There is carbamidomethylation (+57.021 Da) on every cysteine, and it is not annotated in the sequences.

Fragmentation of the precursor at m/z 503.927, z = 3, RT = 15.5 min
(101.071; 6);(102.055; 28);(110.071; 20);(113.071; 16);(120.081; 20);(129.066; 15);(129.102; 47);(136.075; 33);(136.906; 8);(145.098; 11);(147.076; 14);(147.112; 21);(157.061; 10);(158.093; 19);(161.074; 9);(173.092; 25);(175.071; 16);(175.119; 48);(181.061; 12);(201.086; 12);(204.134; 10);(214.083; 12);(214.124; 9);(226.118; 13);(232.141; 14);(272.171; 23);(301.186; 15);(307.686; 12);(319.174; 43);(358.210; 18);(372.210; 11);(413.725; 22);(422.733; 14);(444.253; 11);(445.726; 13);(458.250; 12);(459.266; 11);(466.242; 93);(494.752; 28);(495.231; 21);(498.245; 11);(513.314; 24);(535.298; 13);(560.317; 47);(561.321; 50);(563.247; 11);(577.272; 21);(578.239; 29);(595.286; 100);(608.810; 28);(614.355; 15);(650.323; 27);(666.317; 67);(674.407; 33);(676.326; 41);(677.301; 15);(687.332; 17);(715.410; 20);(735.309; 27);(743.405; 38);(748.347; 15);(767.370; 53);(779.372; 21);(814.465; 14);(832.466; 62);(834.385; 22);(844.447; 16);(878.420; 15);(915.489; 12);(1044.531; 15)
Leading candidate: KRVETETAEFSGR (prob. 99%)
Molecular formula: C63H104N20O23 | Theoretical neutral mass: 1508.7583 Da | Bonds covered: 9 of 12 | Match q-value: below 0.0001 | Taxon: Toxoplasma gondii | Order not fixed by the main ion series: K1-E4
Peaks accounted for:
ion	m/z
y(5)	595.29
y(4)	466.24
y(6)	666.32
y(7)	767.37
y(1)	175.12
y(3)	319.17
b(6)	743.41
imm E	102.06
int(TA)	173.09
b(4)	513.31
b(7)-H2O++	413.73
y(5)-H2O	577.27
imm F	120.08
a(6)	715.41
y(1)-NH3	158.09
b(7)	844.45
b(5)	614.36
b(9)	1044.53
y(2)	232.14
b(7)++	422.73
b(8)++	458.25
b(5)++	307.69
b(8)	915.49
int(AE)	201.09
precursor-NH3+++	498.25
int(TA-CO)	145.10
b(6)++	372.21

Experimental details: Biological source: Toxoplasma gondii ME49. The study asks how formin 1 (FRM1) in Toxoplasma gondii is positioned at the parasite apex and regulated during the switch from intracellular replication to motility. Proteins bound to beads, likely co-purifying with FRM1, were identified by mass spectrometry; this revealed a complex with a protein methyltransferase. The sample: strain: ME49; extract: in-gel tryptic digest. The enzyme used for digestion was trypsin. Acquisition was done on Orbitrap Eclipse.